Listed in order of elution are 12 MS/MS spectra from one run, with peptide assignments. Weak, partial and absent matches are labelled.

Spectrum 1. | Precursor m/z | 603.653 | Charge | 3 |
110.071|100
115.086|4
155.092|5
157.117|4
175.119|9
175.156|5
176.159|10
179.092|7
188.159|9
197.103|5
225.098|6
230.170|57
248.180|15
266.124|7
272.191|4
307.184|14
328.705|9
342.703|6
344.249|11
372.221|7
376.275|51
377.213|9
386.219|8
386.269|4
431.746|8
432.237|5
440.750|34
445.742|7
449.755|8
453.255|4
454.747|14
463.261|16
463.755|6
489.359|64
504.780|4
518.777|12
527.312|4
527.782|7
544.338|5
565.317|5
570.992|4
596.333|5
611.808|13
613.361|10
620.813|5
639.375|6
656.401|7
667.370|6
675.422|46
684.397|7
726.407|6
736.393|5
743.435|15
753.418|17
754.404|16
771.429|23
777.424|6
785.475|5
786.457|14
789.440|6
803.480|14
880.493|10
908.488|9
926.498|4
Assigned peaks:
y1 +K(tmt) 376.275
y2 +I 489.359
y4 +AD 675.422
y5 +Q 803.480
b1 +(tmt)-R 386.269
b3 +SA 544.338
y5-18 785.475
y5-17 786.457
b3-17 527.312
b4-98 613.361
b4-98^2 307.184
b5-98 684.397
b5-98^2 342.703
b6-98 771.429
b6-98^2 386.219
b7-98 908.488
b7-98^2 454.747
b8-98^2 518.777
b10-98^2 611.808
parent-98^3 570.992
internal SH-28 197.103
internal SH 225.098
internal HQ 266.124
Imm-H 110.071
whole tag 230.170
Candidates:
* (tmt)-RSAS(ph)ASHQADIK(tmt) (strong, 95%)
Elemental formula: C67[13C]8H128N21[15N]2O26P; Bonds covered: 6 of 11; Protein's organism: Homo sapiens

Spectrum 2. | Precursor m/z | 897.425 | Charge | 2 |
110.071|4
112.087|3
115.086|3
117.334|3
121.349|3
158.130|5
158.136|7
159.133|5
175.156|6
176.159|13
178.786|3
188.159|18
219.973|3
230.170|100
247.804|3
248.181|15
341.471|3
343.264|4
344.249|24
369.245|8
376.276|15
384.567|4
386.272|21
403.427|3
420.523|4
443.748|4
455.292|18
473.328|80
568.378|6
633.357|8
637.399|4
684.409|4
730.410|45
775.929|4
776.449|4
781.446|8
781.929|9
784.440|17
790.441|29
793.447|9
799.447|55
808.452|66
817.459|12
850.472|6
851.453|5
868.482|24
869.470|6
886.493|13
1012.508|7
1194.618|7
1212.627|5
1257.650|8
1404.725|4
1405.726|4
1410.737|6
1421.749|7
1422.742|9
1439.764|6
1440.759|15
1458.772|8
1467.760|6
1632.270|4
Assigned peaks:
y1 +K(tmt) 376.276
y2 +P 473.328
y3 +C(cam) 633.357
y4 +P 730.410
b1 +(tmt)-R 386.272
b2-98 455.292
b3-98 568.378
Imm-R-17 112.087
whole tag 230.170
Candidates:
* (tmt)-RS(ph)LSGSS(ph)PC(cam)PK(tmt) (weak, 40%)
* (tmt)-RSLS(ph)GSS(ph)PC(cam)PK(tmt) (very weak, 20%)
* (tmt)-RSLSGS(ph)S(ph)PC(cam)PK(tmt) (very weak, 15%)
* (tmt)-RS(ph)LSGS(ph)SPC(cam)PK(tmt) (very weak, 10%)
Same sequence; the site is what is uncertain.
Protein's organism: Homo sapiens

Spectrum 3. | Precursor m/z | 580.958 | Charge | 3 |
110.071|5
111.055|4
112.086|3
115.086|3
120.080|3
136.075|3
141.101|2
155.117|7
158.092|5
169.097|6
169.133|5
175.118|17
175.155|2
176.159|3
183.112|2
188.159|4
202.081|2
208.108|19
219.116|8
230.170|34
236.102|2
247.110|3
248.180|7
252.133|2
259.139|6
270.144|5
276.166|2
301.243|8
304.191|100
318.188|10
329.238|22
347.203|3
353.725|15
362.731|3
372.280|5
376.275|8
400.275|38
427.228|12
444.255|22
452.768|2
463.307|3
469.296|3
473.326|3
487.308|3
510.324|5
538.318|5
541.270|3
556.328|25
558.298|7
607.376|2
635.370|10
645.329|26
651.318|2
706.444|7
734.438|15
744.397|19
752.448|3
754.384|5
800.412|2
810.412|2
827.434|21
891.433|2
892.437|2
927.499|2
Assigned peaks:
y1 +R 175.118
y2 +T 276.166
y3 +A 347.203
y4 +P 444.255
y5 +N 558.298
y6 +S 645.329
y7 +V 744.397
y8 +M(ox) 891.433
b1 +(tmt)-V 329.238
b2 +A 400.275
b3 +S 487.308
y1-17 158.092
y2-17 259.139
y4-17 427.228
y5-17 541.270
y8-64 827.434
b3-18 469.296
b4-98 556.328
b6-98 752.448
a1 301.243
a2 372.280
internal PAT-18 252.133
internal PAT 270.144
Imm-R-17 112.086
whole tag 230.170
y8 M+1 892.437
Candidates:
* (tmt)-VASS(ph)PVM(ox)VSNPATR (very strong, 98%)
Elemental formula: C67[13C]4H123N19[15N]O26PS; Bonds covered: 11 of 13; Protein's organism: Homo sapiens

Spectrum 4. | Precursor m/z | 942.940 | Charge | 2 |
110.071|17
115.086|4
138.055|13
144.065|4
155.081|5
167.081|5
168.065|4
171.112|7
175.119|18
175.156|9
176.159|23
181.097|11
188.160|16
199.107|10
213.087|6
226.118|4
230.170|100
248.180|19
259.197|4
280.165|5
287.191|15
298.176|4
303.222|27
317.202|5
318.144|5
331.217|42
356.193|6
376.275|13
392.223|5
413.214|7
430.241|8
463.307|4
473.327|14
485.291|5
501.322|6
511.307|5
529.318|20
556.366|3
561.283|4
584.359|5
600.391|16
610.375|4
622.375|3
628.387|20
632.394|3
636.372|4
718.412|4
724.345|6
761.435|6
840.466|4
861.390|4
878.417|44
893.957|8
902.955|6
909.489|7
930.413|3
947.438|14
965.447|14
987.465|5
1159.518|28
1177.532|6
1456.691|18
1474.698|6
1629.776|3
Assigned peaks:
y1 +R 175.119
y4 +GPT 430.241
y5 +M 561.283
y6 +Y 724.345
y8 +PG 878.417
b1 +(tmt)-T 331.217
b3 +PT 529.318
b4 +V 628.387
b6 +PD 840.466
y3-17 356.193
y4-17 413.214
y8-17 861.390
y9-98 947.438
y11-98 1159.518
y14-98 1456.691
b3-18 511.307
b4-18 610.375
b7-98 909.489
a1 303.222
a3 501.322
a4 600.391
parent-98^2 893.957
internal PG 155.081
internal PT-28 171.112
internal PT-18 181.097
internal PT 199.107
internal PD 213.087
internal PTV-18 280.165
internal PTV 298.176
internal PGY 318.144
whole tag 230.170
Candidates:
* (tmt)-TPTVPDS(ph)PGYMGPTR (very strong, 99%)
Elemental formula: C76[13C]4H127N19[15N]O28PS; Bonds covered: 9 of 14; Protein's organism: Homo sapiens

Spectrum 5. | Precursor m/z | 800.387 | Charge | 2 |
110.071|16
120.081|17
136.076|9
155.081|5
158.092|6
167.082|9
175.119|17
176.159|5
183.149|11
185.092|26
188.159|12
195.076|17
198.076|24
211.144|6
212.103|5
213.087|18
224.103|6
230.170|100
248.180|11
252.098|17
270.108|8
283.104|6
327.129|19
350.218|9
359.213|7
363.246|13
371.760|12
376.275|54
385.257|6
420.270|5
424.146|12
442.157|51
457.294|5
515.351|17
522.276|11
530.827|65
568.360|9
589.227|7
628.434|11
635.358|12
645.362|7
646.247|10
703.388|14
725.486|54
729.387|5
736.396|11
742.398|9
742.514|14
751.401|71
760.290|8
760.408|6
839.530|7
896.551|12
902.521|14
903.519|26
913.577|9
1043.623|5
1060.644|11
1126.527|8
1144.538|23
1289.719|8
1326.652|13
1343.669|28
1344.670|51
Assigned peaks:
y1 +K(tmt) 376.275
y4 +PLR 742.514
y6 +GN 913.577
y6^2 457.294
y7 +F 1060.644
y7^2 530.827
y10 +GGD 1289.719
y10^2 645.362
y2-17 515.351
y3-17 628.434
y4-17 725.486
y5-17 839.530
y6-17 896.551
y7-17 1043.623
b2-98 213.087
b3-98 270.108
b4-98 327.129
b5-98 442.157
b6-98 589.227
b7-98 646.247
b8-98 760.290
b11-98 1126.527
parent-98^2 751.401
internal PL-28 183.149
internal PL 211.144
internal NP 212.103
Imm-F 120.081
whole tag 230.170
Candidates:
* (ac)-S(ph)TGGDFGNPLRK(tmt) (weak, 60%)
* (ac)-ST(ph)GGDFGNPLRK(tmt) (very weak, 35%)
Same sequence; the site is what is uncertain.
Protein's organism: Homo sapiens

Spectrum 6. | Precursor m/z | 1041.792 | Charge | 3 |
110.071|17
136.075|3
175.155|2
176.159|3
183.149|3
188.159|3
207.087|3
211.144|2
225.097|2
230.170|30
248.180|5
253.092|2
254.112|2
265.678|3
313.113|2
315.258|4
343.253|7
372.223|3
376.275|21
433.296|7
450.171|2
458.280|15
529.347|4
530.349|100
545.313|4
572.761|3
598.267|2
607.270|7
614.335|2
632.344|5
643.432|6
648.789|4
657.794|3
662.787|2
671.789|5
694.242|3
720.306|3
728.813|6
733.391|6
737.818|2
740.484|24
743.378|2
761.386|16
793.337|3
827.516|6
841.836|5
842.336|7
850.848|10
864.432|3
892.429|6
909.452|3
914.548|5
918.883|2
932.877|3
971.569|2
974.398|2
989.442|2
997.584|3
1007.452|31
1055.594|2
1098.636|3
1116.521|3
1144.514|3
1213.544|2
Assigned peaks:
y1 +K(tmt) 376.275
y2 +G 433.296
y3 +P 530.349
y3^2 265.678
y4 +L 643.432
y5 +P 740.484
y6 +S 827.516
y7 +S 914.548
b1 +(tmt)-L 343.253
b2 +D 458.280
b3 +S 545.313
b4 +S 632.344
b5 +E 761.386
b6 +M 892.429
b7 +D 1007.452
b8 +H 1144.514
b8^2 572.761
y8-64 997.584
y9-64 1098.636
b4-18 614.335
b5-18 743.378
b7-18 989.442
b9-98^2 607.270
b10-98^2 671.789
b11-98^2 728.813
b12-98^2 793.337
b13-98^2 850.848
a1 315.258
a5 733.391
a6 864.432
a8 1116.521
internal PL-28 183.149
internal PL 211.144
internal DH-28 225.097
internal DH 253.092
Imm-H 110.071
Imm-Y 136.075
whole tag 230.170
Candidates:
* (tmt)-LDSSEMDHS(ph)ENEDYTM(ox)SSPLPGK(tmt) (very strong, 99%)
Elemental formula: C121[13C]8H202N29[15N]2O52PS2; Bonds covered: 15 of 22; Protein's organism: Homo sapiens

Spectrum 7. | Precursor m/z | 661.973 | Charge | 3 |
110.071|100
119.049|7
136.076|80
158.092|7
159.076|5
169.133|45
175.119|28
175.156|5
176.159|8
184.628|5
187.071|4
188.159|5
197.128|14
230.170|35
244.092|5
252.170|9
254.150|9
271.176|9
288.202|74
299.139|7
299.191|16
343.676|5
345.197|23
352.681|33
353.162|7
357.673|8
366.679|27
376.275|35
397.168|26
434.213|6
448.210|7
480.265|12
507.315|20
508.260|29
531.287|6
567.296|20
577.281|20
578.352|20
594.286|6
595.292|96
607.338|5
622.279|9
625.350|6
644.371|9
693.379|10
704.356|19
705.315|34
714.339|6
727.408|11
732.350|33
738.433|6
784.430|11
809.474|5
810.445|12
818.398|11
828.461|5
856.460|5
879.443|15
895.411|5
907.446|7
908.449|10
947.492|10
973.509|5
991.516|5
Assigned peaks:
y1 +R 175.119
y2 +L 288.202
y4 +QD 531.287
y5 +I 644.371
b1 +(tmt)-D 345.197
b2 +Y 508.260
b3 +S 595.292
b4 +H 732.350
b4^2 366.679
b5 +Y 895.411
b5^2 448.210
y1-17 158.092
y2-17 271.176
y6-98 727.408
y7-98 828.461
y8-98 991.516
b3-18 577.281
b4-18 714.339
b4-18^2 357.673
a2 480.265
a3 567.296
a4 704.356
internal QD 244.092
Imm-H 110.071
Imm-Y 136.076
whole tag 230.170
Candidates:
* (tmt)-DYSHYYTT(ph)IQDLR (moderate, 80%)
* (tmt)-DYSHYYT(ph)TIQDLR (very weak, 10%)
Same sequence; the site is what is uncertain.
Protein's organism: Homo sapiens

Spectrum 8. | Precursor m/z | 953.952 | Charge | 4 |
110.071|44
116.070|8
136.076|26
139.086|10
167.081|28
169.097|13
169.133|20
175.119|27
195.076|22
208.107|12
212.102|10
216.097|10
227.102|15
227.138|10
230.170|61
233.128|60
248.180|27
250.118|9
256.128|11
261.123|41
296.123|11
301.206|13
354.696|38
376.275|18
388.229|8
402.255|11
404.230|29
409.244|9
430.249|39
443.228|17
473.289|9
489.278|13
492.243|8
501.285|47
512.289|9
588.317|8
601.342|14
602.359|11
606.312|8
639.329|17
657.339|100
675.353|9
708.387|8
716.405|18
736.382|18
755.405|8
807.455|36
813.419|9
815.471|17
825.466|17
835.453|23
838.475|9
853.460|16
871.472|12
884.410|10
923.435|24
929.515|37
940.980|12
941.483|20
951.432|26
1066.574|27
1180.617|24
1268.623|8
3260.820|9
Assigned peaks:
y1 +R 175.119
y3 +NV 388.229
y4 +T 489.278
y5 +L 602.359
y6 +N 716.405
y7 +V 815.471
y8 +N 929.515
y9 +H 1066.574
y10 +N 1180.617
y15^2 813.419
y18^2 +PAS 940.980
b1 +(tmt)-A 301.206
b2 +E 430.249
b3 +A 501.285
b4 +S 588.317
b7 +S(ph)PV 951.432
b5-98 657.339
b7-98 853.460
a2 402.255
a3 473.289
a7 923.435
internal PA 169.097
internal NP 212.102
internal TN 216.097
internal PE 227.102
internal PY-28 233.128
internal PAS 256.128
internal PY 261.123
Imm-H 110.071
Imm-Y 136.076
whole tag 230.170
y18^2 M+1 941.483
Candidates:
* (tmt)-AEASS(ph)PVPYLS(ph)PETNPASSTSAVNHNVNLTNVR (moderate, 70%)
* (tmt)-AEASS(ph)PVPY(ph)LSPETNPASSTSAVNHNVNLTNVR (very weak, 15%)
* (tmt)-AEASS(ph)PVPYLSPET(ph)NPASSTSAVNHNVNLTNVR (very weak, 10%)
Same sequence; the site is what is uncertain.
Protein's organism: Homo sapiens

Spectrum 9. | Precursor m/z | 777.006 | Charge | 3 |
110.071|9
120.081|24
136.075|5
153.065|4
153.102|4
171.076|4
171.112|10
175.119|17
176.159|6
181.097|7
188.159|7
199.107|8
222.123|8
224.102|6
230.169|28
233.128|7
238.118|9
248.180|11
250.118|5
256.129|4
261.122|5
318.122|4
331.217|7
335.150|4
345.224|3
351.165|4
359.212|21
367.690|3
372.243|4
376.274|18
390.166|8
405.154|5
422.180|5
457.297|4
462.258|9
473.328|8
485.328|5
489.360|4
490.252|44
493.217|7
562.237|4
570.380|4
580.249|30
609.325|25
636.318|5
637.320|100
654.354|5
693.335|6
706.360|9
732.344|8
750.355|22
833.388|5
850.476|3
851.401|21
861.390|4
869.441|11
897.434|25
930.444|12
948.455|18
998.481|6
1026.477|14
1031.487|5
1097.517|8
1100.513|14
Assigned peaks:
y1 +R 175.119
y2 +C(cam) 335.150
y3 +S 422.180
y4 +A 493.217
y5 +S 580.249
y6 +I 693.335
y8 +TG 851.401
y9 +P 948.455
b1 +(tmt)-E 359.212
y2-17 318.122
y3-17 405.154
y5-18 562.237
y7-18 732.344
y8-18 833.388
y9-18 930.444
y10-98 1031.487
a1 331.217
internal PTG-18 238.118
internal PTG 256.129
internal PYE 390.166
Imm-F 120.081
Imm-Y 136.075
whole tag 230.169
Candidates:
* (tmt)-EM(ox)FPYEAST(ph)PTGISASC(cam)R (moderate, 75%)
* (tmt)-EMFP(ox)Y(ph)EASTPTGISASC(cam)R (very weak, 10%)
* (tmt)-EM(ox)FPYEAS(ph)TPTGISASC(cam)R (very weak, 5%)
* (tmt)-EM(ox)FPY(ph)EASTPTGISASC(cam)R (very weak, 5%)
Same sequence; the site is what is uncertain.
Protein's organism: Homo sapiens

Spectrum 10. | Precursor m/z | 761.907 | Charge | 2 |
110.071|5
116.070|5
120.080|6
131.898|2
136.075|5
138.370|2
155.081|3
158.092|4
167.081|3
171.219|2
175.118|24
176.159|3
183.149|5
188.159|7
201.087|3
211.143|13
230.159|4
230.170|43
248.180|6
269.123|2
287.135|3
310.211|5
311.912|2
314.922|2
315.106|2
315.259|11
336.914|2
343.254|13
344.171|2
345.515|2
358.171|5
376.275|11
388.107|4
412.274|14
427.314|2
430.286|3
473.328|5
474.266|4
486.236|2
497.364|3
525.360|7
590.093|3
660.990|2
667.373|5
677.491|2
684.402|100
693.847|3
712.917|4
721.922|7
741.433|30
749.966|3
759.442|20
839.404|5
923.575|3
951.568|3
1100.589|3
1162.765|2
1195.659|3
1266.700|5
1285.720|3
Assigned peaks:
y1 +R 175.118
y4 +VAE 474.266
y6 +PL 684.402
b1 +(tmt)-L 343.254
b5 839.404
y1-17 158.092
y2-17 287.135
y3-17 358.171
y6-17 667.373
b2-98 412.274
b3-98 525.360
b5-98 741.433
b7-98 951.568
a1 315.259
parent-98^2 712.917
internal PL-28 183.149
internal AE 201.087
internal PL 211.143
internal PLV 310.211
whole tag 230.170
Candidates:
* (tmt)-LS(ph)LTDPLVAER (moderate, 70%)
* (tmt)-LSLT(ph)DPLVAER (very weak, 25%)
Same sequence; the site is what is uncertain.
Protein's organism: Homo sapiens

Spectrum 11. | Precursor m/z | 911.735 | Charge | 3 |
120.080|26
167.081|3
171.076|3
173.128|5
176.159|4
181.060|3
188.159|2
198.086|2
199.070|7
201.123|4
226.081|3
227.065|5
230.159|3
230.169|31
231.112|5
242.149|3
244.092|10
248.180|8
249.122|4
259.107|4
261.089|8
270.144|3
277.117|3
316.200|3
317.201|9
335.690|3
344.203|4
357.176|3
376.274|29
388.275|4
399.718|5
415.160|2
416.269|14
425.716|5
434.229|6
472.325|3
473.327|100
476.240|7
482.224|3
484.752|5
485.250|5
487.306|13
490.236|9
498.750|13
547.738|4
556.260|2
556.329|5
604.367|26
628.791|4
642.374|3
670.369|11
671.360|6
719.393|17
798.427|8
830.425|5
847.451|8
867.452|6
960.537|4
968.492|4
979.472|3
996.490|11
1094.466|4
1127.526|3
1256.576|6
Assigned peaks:
y1 +K(tmt) 376.274
y2 +P 473.327
y3 +M 604.367
y4 +D 719.393
y5 +Q 847.451
y6 +L 960.537
b1 +(tmt)-S 317.201
b2 +V 416.269
b3 +A 487.306
y5-17 830.425
b4-98 556.329
b5-98 670.369
b6-98 798.427
b8-98 1094.466
a2 388.275
internal SL-28 173.128
internal SL 201.123
internal LQ 242.149
internal QD 244.092
internal EF-28 249.122
internal EF-18 259.107
internal EM 261.089
internal EF 277.117
internal LQD 357.176
Imm-F 120.080
whole tag 230.169
Candidates:
* (tmt)-SVAS(ph)NQS(ph)EMEFSSLQDMPK(tmt) (strong, 90%)
* (tmt)-SVAS(ph)NQSEMEFSS(ph)LQDMPK(tmt) (very weak, 5%)
Same sequence; the site is what is uncertain.
Elemental formula: C103[13C]8H181N25[15N]2O44P2S2; Bonds covered: 9 of 18; Protein's organism: Homo sapiens

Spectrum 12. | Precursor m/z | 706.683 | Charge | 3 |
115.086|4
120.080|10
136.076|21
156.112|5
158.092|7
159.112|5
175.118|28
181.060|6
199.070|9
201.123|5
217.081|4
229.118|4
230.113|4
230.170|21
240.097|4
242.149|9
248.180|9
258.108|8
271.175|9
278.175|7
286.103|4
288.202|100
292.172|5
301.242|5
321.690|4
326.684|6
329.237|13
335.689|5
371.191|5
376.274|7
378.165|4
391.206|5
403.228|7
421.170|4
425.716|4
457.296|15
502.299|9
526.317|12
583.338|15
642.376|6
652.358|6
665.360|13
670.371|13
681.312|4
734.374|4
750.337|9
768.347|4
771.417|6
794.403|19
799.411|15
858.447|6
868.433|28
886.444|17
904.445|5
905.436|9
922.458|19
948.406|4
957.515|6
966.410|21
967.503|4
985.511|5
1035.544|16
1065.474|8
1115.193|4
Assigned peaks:
y1 +R 175.118
y2 +L 288.202
y3 +D 403.228
y4 +V 502.299
y5 +Y 665.360
y6 +E 794.403
y7 +Q 922.458
y8 +I 1035.544
b1 +(tmt)-V 329.237
b2 +Q 457.296
b4 +S(ph)G 681.312
b5 +S 768.347
y1-17 158.092
y2-17 271.175
y7-18 904.445
y7-17 905.436
b3-98 526.317
b4-98 583.338
b5-98 670.371
b5-18 750.337
b6-98 799.411
b7-98 886.444
b7-18 966.410
b8-98 985.511
b8-18 1065.474
a1 301.242
internal SE-18 199.070
internal DL-28 201.123
internal SE 217.081
internal DL 229.118
internal QE-28 230.113
internal QE-18 240.097
internal IQ 242.149
internal QE 258.108
internal IQE 371.191
internal YVD 378.165
internal QEY 421.170
Imm-Y 136.076
whole tag 230.170
Candidates:
* (tmt)-VQS(ph)GSESVIQEYVDLR (very strong, 99%)
Elemental formula: C85[13C]4H146N22[15N]O34P; Bonds covered: 12 of 15; Protein's organism: Homo sapiens

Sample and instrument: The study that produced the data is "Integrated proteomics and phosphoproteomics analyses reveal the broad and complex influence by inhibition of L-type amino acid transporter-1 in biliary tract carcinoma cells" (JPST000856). The material is from Homo sapiens. Conditions of this sample: strain: KKU-213; material: biliary tract cancer cells; extract: IMAC phosphopeptide enrichment. Proteins were subjected to digestion with trypsin. These spectra were measured on Q Exactive.